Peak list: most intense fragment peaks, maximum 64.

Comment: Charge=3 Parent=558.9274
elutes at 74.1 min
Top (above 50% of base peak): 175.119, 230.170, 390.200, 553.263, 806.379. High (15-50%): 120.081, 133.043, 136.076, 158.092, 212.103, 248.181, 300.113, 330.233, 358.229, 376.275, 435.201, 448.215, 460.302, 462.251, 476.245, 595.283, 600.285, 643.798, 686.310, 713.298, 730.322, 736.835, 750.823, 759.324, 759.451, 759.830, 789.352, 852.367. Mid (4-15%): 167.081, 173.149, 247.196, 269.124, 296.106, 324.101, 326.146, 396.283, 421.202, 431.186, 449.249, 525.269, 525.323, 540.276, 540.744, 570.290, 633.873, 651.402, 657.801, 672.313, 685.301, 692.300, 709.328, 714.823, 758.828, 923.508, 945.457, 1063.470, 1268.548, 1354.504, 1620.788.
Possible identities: {"[TMT6plex]-C[Carbamidomethyl]YC[Carbamidomethyl]RPNFSGER": "99%"}
Modified residues: a TMT 6/10/11-plex tag on the N-terminus, carbamidomethylation on C1 and carbamidomethylation on C3; Calculated monoisotopic mass: 1673.7605 Da; Precursor mass error: -0.1 ppm; Matched intensity: 62%; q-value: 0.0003; Source protein: Laminin subunit alpha-5 (LAMA5, O15230); Location: 447-457; Organism: Homo sapiens; Order taken from the database: none
Annotated peaks: 175.12 is y1; 806.38 is y7; 230.17 is intact tag; 390.20 is b1; 553.26 is b2; 158.09 is y1-NH3; 120.08 is immonium F; 136.08 is immonium Y; 852.37 is b4-NH3; 133.04 is immonium C(cam); 448.22 is y4; 713.30 is b3; 595.28 is y5; 686.31 is b9²⁺; 212.10 is internal PN; 750.82 is b10²⁺; 435.20 is b4²⁺; 789.35 is y7-NH3; 709.33 is y6; 1268.55 is y10-NH3; 296.11 is internal YC[Carbamidomethyl]-CO; 692.30 is y6-NH3; 685.30 is a3; 525.27 is a2; 1063.47 is b6-NH3; 431.19 is y4-NH3; 657.80 is b8²⁺; 324.10 is internal YC[Carbamidomethyl]; 540.74 is b6²⁺; 945.46 is y8-NH3

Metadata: Sample origin: Homo sapiens. The sample: material: lung tissue; clinical group: never-smoker lung adenocarcinoma without EGFR or ALK alteration; extract: tryptic peptides, high-pH reversed-phase fraction, global proteome; fraction: 12. The digestion used trypsin. Instrument: Q Exactive (fragmentation by HCD).